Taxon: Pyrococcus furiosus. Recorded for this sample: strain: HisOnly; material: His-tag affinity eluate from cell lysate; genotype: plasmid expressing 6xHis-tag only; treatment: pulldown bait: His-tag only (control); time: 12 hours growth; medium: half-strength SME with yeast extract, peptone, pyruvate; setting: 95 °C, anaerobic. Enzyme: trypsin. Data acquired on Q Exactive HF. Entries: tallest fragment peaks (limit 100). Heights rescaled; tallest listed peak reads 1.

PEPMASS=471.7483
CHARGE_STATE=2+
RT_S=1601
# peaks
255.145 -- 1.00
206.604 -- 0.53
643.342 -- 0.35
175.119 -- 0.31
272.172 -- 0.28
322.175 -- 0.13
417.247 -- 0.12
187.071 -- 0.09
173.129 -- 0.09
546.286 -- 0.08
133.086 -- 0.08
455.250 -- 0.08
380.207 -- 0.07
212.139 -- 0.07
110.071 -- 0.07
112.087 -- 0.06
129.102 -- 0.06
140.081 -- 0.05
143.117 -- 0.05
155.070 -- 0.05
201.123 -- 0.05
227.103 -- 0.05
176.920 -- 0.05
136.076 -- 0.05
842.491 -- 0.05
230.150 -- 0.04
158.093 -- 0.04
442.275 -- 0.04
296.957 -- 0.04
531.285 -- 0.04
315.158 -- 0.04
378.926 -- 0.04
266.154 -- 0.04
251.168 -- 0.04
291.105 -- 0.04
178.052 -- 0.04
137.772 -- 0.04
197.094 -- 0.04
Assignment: EGLPEIER
Match confidence: 99%
PTMs: none
Monoisotopic mass: 941.4818 Da
Matched intensity: 27%
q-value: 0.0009
Taxon: Pyrococcus furiosus
Observed mass: 941.482 Da
Residues the ladder does not order: E1-G2, I6-E7
Peak assignments: 175.119 [y(1)] | 417.247 [y(3)] | 546.286 [y(4)] | 643.342 [y(5)] | 322.175 [y(5)²⁺] | 187.071 [b(2)] | 158.093 [y(1)-NH3] | 112.087 [immonium R-NH3]